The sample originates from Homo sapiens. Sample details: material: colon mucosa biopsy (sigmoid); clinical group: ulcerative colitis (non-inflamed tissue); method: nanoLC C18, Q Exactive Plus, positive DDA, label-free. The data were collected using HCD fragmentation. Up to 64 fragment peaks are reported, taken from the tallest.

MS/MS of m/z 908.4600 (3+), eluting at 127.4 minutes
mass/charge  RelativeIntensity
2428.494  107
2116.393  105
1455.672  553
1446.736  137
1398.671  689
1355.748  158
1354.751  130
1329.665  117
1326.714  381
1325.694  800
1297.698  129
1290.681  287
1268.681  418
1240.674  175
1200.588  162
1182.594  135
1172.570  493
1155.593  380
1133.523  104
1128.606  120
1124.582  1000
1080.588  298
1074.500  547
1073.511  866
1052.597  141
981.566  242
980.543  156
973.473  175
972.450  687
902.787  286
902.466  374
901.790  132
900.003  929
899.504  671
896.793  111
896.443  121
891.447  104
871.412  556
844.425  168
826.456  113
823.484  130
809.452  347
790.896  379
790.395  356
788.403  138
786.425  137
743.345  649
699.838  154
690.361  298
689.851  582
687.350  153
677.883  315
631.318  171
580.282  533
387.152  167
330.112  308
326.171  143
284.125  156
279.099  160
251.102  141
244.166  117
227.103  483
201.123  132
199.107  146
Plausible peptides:
  LSRQPALSAAC(cam)LGPEVTTQYGGQYR, probability 90%
Chemical formula: C117H187N35O38S
Error: +3.1 ppm
Bonds covered: 10 of 24
Protein match: Acylamino-acid-releasing enzyme (APEH, P13798)
Location: 20-44
Neutral mass: 2722.358 Da
Annotated peaks:
ion	m/z
b2	201.123
int(GPE)	284.125
int(PEV)	326.171
y5	580.282
y12++	699.838
y6	743.345
y7	871.412
precursor-H2O+++	902.466
precursor-NH3+++	902.787
y8	972.450
y9	1073.511
b11	1155.593
y10	1172.570
b12	1268.681
a13	1297.698
b13	1325.694
y12	1398.671
y13	1455.672